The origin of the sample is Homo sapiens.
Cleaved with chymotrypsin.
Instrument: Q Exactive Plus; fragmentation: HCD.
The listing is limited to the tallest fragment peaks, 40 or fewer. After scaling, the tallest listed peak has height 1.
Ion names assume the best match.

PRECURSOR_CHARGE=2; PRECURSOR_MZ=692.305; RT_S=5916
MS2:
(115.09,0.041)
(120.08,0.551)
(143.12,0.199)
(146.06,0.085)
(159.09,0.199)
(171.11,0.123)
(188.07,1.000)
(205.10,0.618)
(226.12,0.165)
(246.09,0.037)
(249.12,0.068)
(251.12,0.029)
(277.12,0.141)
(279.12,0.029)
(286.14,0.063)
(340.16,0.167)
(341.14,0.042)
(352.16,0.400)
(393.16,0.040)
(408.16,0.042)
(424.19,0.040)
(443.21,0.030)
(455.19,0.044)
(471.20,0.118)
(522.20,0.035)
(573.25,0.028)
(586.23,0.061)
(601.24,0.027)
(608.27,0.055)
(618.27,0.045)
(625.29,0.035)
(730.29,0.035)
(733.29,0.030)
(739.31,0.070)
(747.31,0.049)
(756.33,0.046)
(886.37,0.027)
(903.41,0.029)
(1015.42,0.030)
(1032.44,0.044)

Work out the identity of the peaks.
205.10  y1 +W
352.16  y2 +F
171.11  b2 +GI
286.14  b3 +D
625.29  b6 +PQN
756.33  b7 +M
903.41  b8 +F
1032.44  b9 +E
608.27  b6-NH3
739.31  b7-NH3
886.37  b8-NH3
1015.42  b9-NH3
143.12  a2
226.12  internal PQ
246.09  internal NM
249.12  internal FE-CO
251.12  internal MF-CO
277.12  internal FE
279.12  internal MF
340.16  internal PQN
393.16  internal NMF
408.16  internal MFE
424.19  internal FEF
455.19  internal DPQN
471.20  internal PQNM
522.20  internal NMFE
618.27  internal PQNMF
747.31  internal PQNMFE
120.08  Imm-F
159.09  Imm-W

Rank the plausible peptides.
GIDPQNMFEFW
Confidence: firm, 99%
Other possibilities: none in contention

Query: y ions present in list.
y1 and y2.

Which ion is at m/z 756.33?
At m/z 756.33: b7, corresponding to the first 7 residues (GIDPQNM), charge 1+.

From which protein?
Glucose-6-phosphate isomerase (GPI, P06744), residues 257 to 267.